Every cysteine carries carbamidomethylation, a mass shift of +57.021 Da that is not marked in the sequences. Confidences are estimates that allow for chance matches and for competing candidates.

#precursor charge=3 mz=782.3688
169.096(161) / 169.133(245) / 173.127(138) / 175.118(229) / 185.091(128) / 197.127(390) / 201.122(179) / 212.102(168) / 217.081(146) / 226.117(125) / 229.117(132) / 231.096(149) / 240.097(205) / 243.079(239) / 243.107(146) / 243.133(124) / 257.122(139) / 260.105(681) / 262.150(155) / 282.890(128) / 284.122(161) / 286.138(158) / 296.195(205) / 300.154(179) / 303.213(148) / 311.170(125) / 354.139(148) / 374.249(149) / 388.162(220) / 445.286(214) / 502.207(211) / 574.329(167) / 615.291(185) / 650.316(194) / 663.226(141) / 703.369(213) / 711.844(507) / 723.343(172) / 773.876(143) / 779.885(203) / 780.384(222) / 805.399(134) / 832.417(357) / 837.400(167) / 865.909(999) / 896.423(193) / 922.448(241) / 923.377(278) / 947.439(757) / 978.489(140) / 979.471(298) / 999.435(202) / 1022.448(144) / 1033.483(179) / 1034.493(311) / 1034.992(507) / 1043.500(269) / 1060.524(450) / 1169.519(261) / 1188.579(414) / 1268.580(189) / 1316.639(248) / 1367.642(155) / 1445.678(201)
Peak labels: no ion series assigned
Possible sequences: no peptide assigned

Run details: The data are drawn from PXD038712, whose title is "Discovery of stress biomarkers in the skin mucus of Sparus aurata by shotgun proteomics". Sample source (organism): Sparus aurata. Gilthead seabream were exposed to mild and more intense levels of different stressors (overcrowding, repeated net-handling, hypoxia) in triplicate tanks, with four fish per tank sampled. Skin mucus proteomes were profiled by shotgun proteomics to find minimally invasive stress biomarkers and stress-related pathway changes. The sample: material: skin mucus; treatment: hypoxia. Digestion enzyme: trypsin. Acquisition was done on Q Exactive.